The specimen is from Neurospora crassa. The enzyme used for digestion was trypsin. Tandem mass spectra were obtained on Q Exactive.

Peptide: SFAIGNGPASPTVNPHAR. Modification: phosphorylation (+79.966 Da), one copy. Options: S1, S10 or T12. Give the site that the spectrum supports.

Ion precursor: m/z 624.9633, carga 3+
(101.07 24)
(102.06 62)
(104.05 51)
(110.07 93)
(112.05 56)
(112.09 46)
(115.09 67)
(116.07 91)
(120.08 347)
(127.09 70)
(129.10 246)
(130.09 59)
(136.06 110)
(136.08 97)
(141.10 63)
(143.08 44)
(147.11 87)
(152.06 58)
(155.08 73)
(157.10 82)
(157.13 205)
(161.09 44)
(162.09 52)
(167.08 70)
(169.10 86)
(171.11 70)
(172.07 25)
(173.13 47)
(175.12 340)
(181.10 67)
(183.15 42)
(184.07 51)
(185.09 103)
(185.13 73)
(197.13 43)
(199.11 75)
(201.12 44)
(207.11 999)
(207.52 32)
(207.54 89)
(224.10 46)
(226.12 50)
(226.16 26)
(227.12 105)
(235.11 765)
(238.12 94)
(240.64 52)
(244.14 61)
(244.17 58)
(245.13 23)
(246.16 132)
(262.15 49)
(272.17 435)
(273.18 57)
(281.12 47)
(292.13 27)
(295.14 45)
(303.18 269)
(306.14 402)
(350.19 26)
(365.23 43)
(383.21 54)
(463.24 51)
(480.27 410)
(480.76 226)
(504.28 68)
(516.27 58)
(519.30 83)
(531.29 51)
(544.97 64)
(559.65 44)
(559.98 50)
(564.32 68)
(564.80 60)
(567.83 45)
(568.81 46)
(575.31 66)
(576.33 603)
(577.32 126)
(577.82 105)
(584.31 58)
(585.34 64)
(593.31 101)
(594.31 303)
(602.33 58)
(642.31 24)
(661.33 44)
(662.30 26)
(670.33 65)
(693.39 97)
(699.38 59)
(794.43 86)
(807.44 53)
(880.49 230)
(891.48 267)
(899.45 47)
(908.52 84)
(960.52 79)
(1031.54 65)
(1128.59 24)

The ion evidence from y7 at 794.43 and y8 at 891.48 matches a modified S10 and not a modification on T12. The fragment evidence, b2 at 235.11 and b3 at 306.14, agrees with S10 but not with S1. The peptide is SFAIGNGPAS[Phospho]PTVNPHAR, with the modification on S10.

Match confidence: 0.99
Labelled peaks: 110.07 (imm H), 112.09 (imm R-NH3), 120.08 (imm F), 127.09 (internal GP-CO), 141.10 (internal PA-CO), 155.08 (internal GP), 157.13 (internal AI-CO), 169.10 (internal PA), 171.11 (internal IG), 172.07 (internal GN), 173.13 (internal TV-CO), 175.12 (y1), 181.10 (internal PT-H2O), 185.13 (internal AI), 199.11 (internal PT), 201.12 (internal TV), 207.11 (a2), 226.12 (internal GPA), 235.11 (b2), 240.64 (y4(2+)), 246.16 (y2), 306.14 (b3), 383.21 (y3), 463.24 (y4-NH3), 480.27 (y4), 480.76 (y9-H3PO4(2+)), 516.27 (y10-H3PO4(2+)), 564.80 (y11-H3PO4(2+)), 593.31 (y12-H3PO4(2+)), 594.31 (y5), 693.39 (y6), 794.43 (y7), 891.48 (y8), 1031.54 (y10-H3PO4), 1128.59 (y11-H3PO4)